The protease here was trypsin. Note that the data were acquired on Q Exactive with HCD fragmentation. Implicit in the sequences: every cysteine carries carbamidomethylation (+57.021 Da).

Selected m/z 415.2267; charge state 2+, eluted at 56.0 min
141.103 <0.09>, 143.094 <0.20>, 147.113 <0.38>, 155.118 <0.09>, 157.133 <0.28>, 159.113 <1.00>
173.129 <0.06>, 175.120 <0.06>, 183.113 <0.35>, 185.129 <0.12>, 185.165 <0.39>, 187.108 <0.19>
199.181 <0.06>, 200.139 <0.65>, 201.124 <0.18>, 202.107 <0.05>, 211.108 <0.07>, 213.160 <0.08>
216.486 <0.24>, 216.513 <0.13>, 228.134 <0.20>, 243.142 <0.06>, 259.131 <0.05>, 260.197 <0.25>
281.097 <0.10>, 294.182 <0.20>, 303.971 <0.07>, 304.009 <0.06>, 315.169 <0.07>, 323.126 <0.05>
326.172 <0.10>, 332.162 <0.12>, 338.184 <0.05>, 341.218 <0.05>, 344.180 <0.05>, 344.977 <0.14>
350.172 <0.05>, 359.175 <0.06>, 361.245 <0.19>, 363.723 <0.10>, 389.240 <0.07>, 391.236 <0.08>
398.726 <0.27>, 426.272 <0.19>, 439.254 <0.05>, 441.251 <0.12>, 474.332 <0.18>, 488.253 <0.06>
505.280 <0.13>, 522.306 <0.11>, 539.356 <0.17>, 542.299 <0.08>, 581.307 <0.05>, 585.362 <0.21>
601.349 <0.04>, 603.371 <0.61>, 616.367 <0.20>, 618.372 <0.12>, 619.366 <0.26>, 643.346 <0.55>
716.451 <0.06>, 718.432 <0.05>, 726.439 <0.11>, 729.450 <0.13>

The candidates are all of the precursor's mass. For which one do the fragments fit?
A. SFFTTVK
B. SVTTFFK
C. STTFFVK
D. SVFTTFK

Option B.

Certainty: 0.98
Peaks accounted for:
147.113: y1+
294.182: y2+
441.251: y3+
542.299: y4+
643.346: y5+
187.108: b2+
159.113: a2+
332.162: internal TTF-H2O
350.172: internal TTF